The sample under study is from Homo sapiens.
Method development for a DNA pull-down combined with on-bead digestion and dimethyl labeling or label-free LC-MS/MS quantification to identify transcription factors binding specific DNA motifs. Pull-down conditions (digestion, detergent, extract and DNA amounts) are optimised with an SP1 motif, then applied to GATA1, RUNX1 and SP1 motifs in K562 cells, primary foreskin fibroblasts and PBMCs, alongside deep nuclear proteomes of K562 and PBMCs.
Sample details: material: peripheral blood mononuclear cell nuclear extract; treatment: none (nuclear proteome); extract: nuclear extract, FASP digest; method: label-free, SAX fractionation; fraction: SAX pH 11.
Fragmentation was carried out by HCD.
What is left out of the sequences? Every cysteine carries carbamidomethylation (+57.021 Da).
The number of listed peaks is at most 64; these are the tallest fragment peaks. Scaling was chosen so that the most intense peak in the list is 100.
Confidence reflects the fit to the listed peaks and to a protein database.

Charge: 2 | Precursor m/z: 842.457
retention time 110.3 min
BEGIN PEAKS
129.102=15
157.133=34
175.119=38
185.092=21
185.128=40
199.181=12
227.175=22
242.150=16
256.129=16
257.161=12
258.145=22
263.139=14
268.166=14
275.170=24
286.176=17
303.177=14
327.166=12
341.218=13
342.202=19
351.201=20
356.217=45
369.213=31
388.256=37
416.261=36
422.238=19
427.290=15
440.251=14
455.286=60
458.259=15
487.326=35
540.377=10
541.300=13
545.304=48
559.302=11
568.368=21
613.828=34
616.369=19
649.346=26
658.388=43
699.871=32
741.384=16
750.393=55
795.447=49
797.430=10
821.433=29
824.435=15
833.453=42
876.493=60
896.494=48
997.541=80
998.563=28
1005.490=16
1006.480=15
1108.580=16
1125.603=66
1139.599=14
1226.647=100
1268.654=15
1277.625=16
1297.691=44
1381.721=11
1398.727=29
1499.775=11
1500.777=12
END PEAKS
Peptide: ALTTATQTTHLELQR
Certainty: 99%
Modifications: none | Formula: C71H122N22O25 | Calculated monoisotopic mass: 1682.8951 Da | Backbone bonds with an ion: 13 of 14 | From protein: Platelet glycoprotein Ib alpha chain (GP1BA, P07359) | Location: 570-584 | Taxon: Homo sapiens | Residues whose order the peaks leave open: A1-L2
Ion assignments: 157.133 a2+ | 175.119 y1+ | 185.128 b2+ | 242.150 internal-LQ | 268.166 b3-H2O+ | 286.176 b3+ | 303.177 y2+ | 356.217 internal-LEL | 369.213 b4-H2O+ | 416.261 y3+ | 440.251 b5-H2O+ | 458.259 b5+ | 541.300 b6-H2O+ | 545.304 y4+ | 613.828 y10++ | 649.346 y11++ | 658.388 y5+ | 699.871 y12++ | 741.384 y13-H2O++ | 750.393 y13++ | 795.447 y6+ | 833.453 prec-H2O++ | 896.494 y7+ | 997.541 y8+ | 1108.580 y9-NH3+ | 1125.603 y9+ | 1139.599 b11+ | 1226.647 y10+ | 1268.654 b12+ | 1297.691 y11+ | 1381.721 b13+ | 1398.727 y12+ | 1499.775 y13+ | 1500.777 y13+ 13C